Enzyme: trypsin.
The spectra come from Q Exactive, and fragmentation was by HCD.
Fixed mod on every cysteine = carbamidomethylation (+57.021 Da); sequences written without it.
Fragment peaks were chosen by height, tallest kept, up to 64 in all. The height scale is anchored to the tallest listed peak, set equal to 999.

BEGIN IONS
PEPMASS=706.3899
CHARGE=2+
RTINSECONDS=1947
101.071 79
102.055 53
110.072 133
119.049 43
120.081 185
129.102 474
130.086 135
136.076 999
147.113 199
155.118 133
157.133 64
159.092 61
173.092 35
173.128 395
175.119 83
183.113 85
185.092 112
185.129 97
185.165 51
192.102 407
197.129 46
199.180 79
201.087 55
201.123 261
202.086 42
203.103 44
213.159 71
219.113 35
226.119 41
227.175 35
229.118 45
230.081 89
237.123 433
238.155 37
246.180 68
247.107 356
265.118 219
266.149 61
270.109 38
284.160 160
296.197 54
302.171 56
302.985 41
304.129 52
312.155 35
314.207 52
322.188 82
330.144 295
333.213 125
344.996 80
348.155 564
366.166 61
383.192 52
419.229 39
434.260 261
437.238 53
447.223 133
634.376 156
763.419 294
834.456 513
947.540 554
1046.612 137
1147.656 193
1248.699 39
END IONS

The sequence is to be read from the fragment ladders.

For the precursor at m/z 706.3899 in charge state 2+, the neutral mass is 1410.765 Da.

For the y series, read from the C-terminus and start from water plus a proton (19.018):
y1 147.113: +128.095 = K
y2 246.180: +99.067 = V
y3 333.213: +87.033 = S
y4 434.260: +101.047 = T
y6 634.376: +200.116 = a mass that would fit L/I + S, or T + V
y7 763.419: +129.043 = E
y8 834.456: +71.037 = A
y9 947.540: +113.084 = L/I
y10 1046.612: +99.072 = V
y11 1147.656: +101.044 = T
y12 1248.699: +101.043 = T
Beyond the last y ion, up to the whole peptide (MH+): 163.07 = Y

b ions: N-terminus first, starting mass one proton (1.007):
b2 265.118: +264.111 = a mass that would fit T + Y
b3 366.166: +101.048 = T

What the steps support is YTTVLAE[200.116]TSVK; they leave the rest open. Each L may be isoleucine.

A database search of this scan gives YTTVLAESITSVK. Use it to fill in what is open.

SI accounts for the 200.116 gap (calc. 200.116).
Peptide mass: 1410.761 Da (calculated).

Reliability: 0.99
Ion assignments: immonium E 102.055 | y(1)-H2O 129.102 | y(1)-NH3 130.086 | immonium Y 136.076 | y(1) 147.113 | LA-CO internal 157.133 | AE-CO internal 173.092 | TV-CO internal 173.128 | TV-H2O internal 183.113 | TT-H2O internal 185.092 | LA internal 185.129 | VL-CO internal 185.165 | AE internal 201.087 | TV internal 201.123 | TT internal 203.103 | VL internal 213.159 | a(2) 237.123 | y(2) 246.180 | b(2)-H2O 247.107 | b(2) 265.118 | TTV-H2O internal 284.160 | TVL-H2O internal 296.197 | TTV internal 302.171 | TVL internal 314.207 | y(3) 333.213 | b(3)-H2O 348.155 | b(3) 366.166 | y(4) 434.260 | b(4)-H2O 447.223 | y(6) 634.376 | y(7) 763.419 | y(8) 834.456 | y(9) 947.540 | y(10) 1046.612 | y(11) 1147.656 | y(12) 1248.699